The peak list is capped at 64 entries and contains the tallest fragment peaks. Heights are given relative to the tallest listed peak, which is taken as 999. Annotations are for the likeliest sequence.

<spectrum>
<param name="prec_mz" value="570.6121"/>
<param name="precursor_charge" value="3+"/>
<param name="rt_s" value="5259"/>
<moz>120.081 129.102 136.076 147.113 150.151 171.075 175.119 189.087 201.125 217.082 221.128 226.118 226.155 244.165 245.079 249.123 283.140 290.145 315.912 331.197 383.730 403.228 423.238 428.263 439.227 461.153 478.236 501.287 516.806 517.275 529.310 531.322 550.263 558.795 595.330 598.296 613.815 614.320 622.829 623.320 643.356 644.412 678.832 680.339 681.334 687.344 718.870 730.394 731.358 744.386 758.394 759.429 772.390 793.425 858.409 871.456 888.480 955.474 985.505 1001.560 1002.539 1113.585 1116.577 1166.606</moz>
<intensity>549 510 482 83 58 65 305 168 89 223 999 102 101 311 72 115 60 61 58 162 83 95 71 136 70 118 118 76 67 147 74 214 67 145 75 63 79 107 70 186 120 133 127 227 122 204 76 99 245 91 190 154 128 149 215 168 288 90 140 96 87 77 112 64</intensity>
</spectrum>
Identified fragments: F immonium at 120.08, y1 at 175.12, internal-SE-CO at 189.09, internal-SE at 217.08, a2 at 221.13, b2 at 249.12, y2 at 290.15, y3 at 403.23, internal-SEED at 461.15, y8^2 at 501.29, y4 at 531.32, y9^2 at 558.80, y10-H2O^2 at 614.32, y10^2 at 623.32, y5 at 644.41, y11-H2O^2 at 678.83, y12^2 at 731.36, y6 at 759.43, y7-NH3 at 871.46, y7 at 888.48, y8 at 1001.56, y9 at 1116.58
Peptide candidates:
* TFSEEDLEDIKIDR - 0.99
Modifications: none
Chemical formula: C73H116N18O29
Calculated mass: 1708.8156 Da
Mass error: -0.6 ppm
Share of listed intensity explained: 47%
Bond coverage: 11 of 13
Protein match: DinB-like domain-containing protein (BATR1942_00360, A0ABN3Z8P8)
Protein positions: 100-113
Protein's organism: Bacillus atrophaeus

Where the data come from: This one is from Bacillus atrophaeus ATCC 9372. The digestion used trypsin. Recorded on Q Exactive HF.